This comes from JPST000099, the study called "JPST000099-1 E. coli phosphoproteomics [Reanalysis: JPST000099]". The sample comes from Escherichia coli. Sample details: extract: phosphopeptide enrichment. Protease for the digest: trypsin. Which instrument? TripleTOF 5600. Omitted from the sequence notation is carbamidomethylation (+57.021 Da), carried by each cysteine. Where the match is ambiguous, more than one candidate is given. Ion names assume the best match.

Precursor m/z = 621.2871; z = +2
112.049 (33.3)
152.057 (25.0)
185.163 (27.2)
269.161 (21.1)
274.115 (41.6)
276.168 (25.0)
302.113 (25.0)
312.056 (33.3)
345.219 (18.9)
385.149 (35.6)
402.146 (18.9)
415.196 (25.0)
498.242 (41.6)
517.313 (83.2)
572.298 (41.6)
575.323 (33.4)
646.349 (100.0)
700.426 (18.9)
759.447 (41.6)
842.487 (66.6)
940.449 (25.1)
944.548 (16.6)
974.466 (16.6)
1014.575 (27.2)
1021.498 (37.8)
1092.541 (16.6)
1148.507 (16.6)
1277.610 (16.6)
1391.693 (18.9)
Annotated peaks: y2 +TR at 276.168, y4 +QI at 517.313, y5 +E at 646.349, y6 +I at 759.447, y7 +T(+79.97) at 940.449, b2 +DW at 302.113, y7-H3PO4 at 842.487, b3-H3PO4 at 385.149, b4-H3PO4 at 498.242, a2 at 274.115, prec-H3PO4++ at 572.298
Peptide call: DWT(+79.97)IEQITR (secure)
Molecular formula: C51H81N14O20P | Backbone bonds with an ion: 5 of 8 | Protein match: Tryptophanase (tnaA, Q8XB34) | Location: 247-255 | Measured neutral mass: 1240.560 Da